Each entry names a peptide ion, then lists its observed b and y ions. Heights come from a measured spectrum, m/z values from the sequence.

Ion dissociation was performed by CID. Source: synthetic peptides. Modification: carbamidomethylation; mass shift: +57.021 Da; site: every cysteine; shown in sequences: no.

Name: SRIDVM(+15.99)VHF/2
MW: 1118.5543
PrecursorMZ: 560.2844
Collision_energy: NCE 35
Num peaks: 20
166.086 4 y(1)
244.140 2 b(2)
275.128 1 y(4) 2+
286.164 2 b(5) 2+
303.145 26 y(2)
357.224 2 b(3)
359.681 6 b(6) 2+
382.176 1 y(6) 2+
402.214 4 y(3)
409.215 3 b(7) 2+
472.251 26 b(4)
477.745 100 b(8) 2+
549.249 8 y(4)
571.320 6 b(5)
648.317 14 y(5)
718.355 17 b(6)
763.344 3 y(6)
817.424 70 b(7)
876.428 5 y(7)
954.483 6 b(8)

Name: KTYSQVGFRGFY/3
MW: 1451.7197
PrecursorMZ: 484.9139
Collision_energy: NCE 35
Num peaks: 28
182.081 17 y(1)
197.110 1 b(3) 2+
230.150 1 b(2)
240.626 1 b(4) 2+
304.656 6 b(5) 2+
329.150 2 y(2)
345.174 6 y(5) 2+
354.190 29 b(6) 2+
373.685 38 y(6) 2+
382.701 20 b(7) 2+
386.171 5 y(3)
393.213 3 b(3)
423.219 16 y(7) 2+
456.235 8 b(8) 2+
480.245 1 b(4)
530.764 1 y(9) 2+
534.285 12 b(9) 2+
542.272 3 y(4)
562.796 4 b(10) 2+
608.304 47 b(5)
612.296 1 y(10) 2+
636.330 100 b(11) 2+
662.820 5 y(11) 2+
689.341 17 y(5)
707.372 11 b(6)
746.362 61 y(6)
764.394 2 b(7)
845.430 6 y(7)

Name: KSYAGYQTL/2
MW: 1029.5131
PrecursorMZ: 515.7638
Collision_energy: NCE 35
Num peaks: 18
216.134 1 b(2)
225.621 1 b(4) 2+
233.150 10 y(2)
254.132 1 b(5) 2+
361.208 4 y(3)
379.198 2 b(3)
399.693 1 b(7) 2+
450.217 15 b(8) 2+
450.235 15 b(4)
507.256 100 b(5)
524.271 1 y(4)
581.293 2 y(5)
652.330 2 y(6)
670.320 7 b(6)
798.378 19 b(7)
815.393 2 y(7)
899.426 8 b(8)
902.425 1 y(8)

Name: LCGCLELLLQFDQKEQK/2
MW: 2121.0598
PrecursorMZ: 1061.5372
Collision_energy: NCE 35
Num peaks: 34
331.143 1 b(3)
404.214 4 y(3)
491.174 4 b(4)
532.309 8 y(4)
604.258 5 b(5)
660.367 37 y(5)
695.390 3 y(11) 2+
733.301 18 b(6)
775.394 19 y(6)
816.454 7 y(13) 2+
846.385 22 b(7)
859.934 8 b(14) 2+
896.469 37 y(14) 2+
922.463 53 y(7)
924.455 8 b(15) 2+
924.980 52 y(15) 2+
959.469 43 b(8)
988.484 31 b(16) 2+
1050.521 27 y(8)
1072.553 13 b(9)
1163.605 100 y(9)
1200.612 15 b(10)
1276.690 58 y(10)
1347.680 14 b(11)
1389.774 43 y(11)
1462.707 11 b(12)
1518.816 21 y(12)
1590.766 7 b(13)
1631.900 2 y(13)
1718.860 1 b(14)
1791.931 1 y(14)
1847.903 20 b(15)
1848.952 11 y(15)
1975.962 5 b(16)

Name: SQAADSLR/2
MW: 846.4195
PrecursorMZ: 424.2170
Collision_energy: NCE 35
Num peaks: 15
175.119 2 y(1)
216.098 45 b(2)
287.135 17 b(3)
288.203 2 y(2)
316.672 1 y(6) 2+
358.172 6 b(4)
375.235 5 y(3)
380.701 3 y(7) 2+
473.199 2 b(5)
490.262 12 y(4)
560.231 1 b(6)
561.299 30 y(5)
632.336 100 y(6)
673.315 1 b(7)
760.395 1 y(7)

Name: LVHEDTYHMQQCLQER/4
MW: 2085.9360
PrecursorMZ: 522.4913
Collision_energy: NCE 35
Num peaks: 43
175.119 2 y(1)
213.160 1 b(2)
216.614 1 y(3) 2+
240.134 1 b(4) 2+
273.156 4 y(4) 2+
297.648 1 b(5) 2+
304.162 15 y(2)
332.491 1 b(8) 3+
348.172 1 b(6) 2+
350.219 1 b(3)
353.171 6 y(5) 2+
376.171 1 b(9) 3+
417.200 2 y(6) 2+
432.220 100 y(3)
461.543 42 b(11) 3+
464.876 3 y(10) 3+
479.261 8 b(4)
481.230 1 y(7) 2+
498.233 3 b(8) 2+
514.887 59 b(12) 3+
545.304 34 y(4)
552.582 25 b(13) 3+
579.915 1 y(13) 3+
594.288 1 b(5)
595.268 9 b(14) 3+
615.279 1 y(9) 2+
625.602 4 y(14) 3+
627.782 21 b(10) 2+
638.282 2 b(15) 3+
691.812 21 b(11) 2+
695.336 5 b(6)
705.335 12 y(5)
747.335 1 y(11) 2+
771.827 89 b(12) 2+
804.848 1 y(12) 2+
828.369 8 b(13) 2+
833.393 1 y(6)
858.399 1 b(7)
892.398 1 b(14) 2+
987.433 1 y(15) 2+
995.458 1 b(8)
1126.499 1 b(9)
1254.557 1 b(10)

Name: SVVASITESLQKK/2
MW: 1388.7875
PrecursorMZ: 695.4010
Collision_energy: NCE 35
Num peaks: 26
275.208 4 y(2)
286.176 16 b(3)
357.213 10 b(4)
403.266 5 y(3)
417.240 4 y(7) 2+
444.245 7 b(5)
473.782 4 y(8) 2+
516.350 11 y(4)
517.298 28 y(9) 2+
552.817 42 y(10) 2+
557.329 4 b(6)
602.351 100 y(11) 2+
603.382 40 y(5)
622.348 8 b(12) 2+
658.377 14 b(7)
732.425 23 y(6)
787.420 5 b(8)
833.473 98 y(7)
874.452 8 b(9)
946.557 30 y(8)
987.536 1 b(10)
1033.589 58 y(9)
1104.626 42 y(10)
1115.594 4 b(11)
1203.694 15 y(11)
1243.689 4 b(12)

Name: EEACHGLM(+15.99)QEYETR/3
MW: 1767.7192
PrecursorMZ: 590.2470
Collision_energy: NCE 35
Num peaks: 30
175.119 1 y(1)
259.092 4 b(2)
276.167 14 y(2)
284.640 6 y(4) 2+
330.130 1 b(3)
342.624 1 b(6) 2+
349.161 1 y(5) 2+
399.166 1 b(7) 2+
405.209 35 y(3)
413.190 10 y(6) 2+
472.684 15 b(8) 2+
486.708 28 y(7) 2+
490.160 1 b(4)
536.713 4 b(9) 2+
543.250 3 y(8) 2+
568.273 100 y(4)
571.761 5 y(9) 2+
601.234 4 b(10) 2+
627.219 1 b(5)
640.290 10 y(10) 2+
684.241 1 b(6)
697.315 23 y(5)
720.306 14 y(11) 2+
755.824 16 y(12) 2+
797.325 2 b(7)
797.811 2 b(13) 2+
825.374 29 y(6)
944.360 2 b(8)
972.409 6 y(7)
1072.419 1 b(9)

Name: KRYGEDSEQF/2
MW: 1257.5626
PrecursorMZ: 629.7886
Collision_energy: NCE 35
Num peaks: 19
285.203 4 b(2)
294.145 15 y(2)
375.182 2 b(6) 2+
418.698 1 b(7) 2+
423.187 2 y(3)
448.267 2 b(3)
483.220 8 b(8) 2+
505.288 4 b(4)
510.219 16 y(4)
547.249 79 b(9) 2+
634.331 3 b(5)
749.358 100 b(6)
754.289 1 y(6)
811.310 1 y(7)
836.390 5 b(7)
965.432 32 b(8)
974.374 6 y(8)
1093.491 2 b(9)
1130.475 6 y(9)

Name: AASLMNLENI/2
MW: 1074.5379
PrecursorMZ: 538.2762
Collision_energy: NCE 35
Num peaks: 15
230.114 4 b(3)
246.145 41 y(2)
343.198 8 b(4)
375.187 37 y(3)
474.238 71 b(5)
488.271 100 y(4)
588.281 73 b(6)
602.314 94 y(5)
701.365 31 b(7)
733.355 31 y(6)
830.408 64 b(8)
846.439 6 y(7)
933.471 5 y(8)
944.451 48 b(9)
1004.508 1 y(9)